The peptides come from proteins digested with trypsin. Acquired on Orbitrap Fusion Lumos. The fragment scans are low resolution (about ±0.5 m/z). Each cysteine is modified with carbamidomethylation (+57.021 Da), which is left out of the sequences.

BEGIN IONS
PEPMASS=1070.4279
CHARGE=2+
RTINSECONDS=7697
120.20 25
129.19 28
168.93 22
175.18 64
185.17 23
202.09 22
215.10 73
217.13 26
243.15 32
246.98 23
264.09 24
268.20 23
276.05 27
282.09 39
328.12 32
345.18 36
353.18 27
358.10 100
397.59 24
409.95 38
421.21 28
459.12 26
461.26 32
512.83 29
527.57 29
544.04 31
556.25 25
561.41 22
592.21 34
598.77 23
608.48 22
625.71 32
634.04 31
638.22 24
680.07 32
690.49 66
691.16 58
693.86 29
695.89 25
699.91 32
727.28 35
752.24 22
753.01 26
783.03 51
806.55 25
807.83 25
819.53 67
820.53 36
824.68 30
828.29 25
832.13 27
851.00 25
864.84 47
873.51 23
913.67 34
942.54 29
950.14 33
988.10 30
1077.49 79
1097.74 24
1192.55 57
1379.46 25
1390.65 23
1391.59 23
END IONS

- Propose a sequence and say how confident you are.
  LEDFFS(ph)EDEEEEESGLR [very strong, 99%]

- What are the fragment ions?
  - F immonium, 120.20
- y1, 175.18
- a2, 215.10
- b2, 243.15
- y3, 345.18
- b3, 358.10
- y5, 561.41
- y6, 690.49
- y12-H3PO4++, 695.89
- y7, 819.53
- y7 M+1, 820.53
- y9, 1077.49
- y10, 1192.55
- y12-H3PO4, 1390.65
- y12-H3PO4 M+1, 1391.59

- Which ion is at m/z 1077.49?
  The ion observed at m/z 1077.49 is y9. It represents the last 9 residues (EEEEESGLR), charge 1+.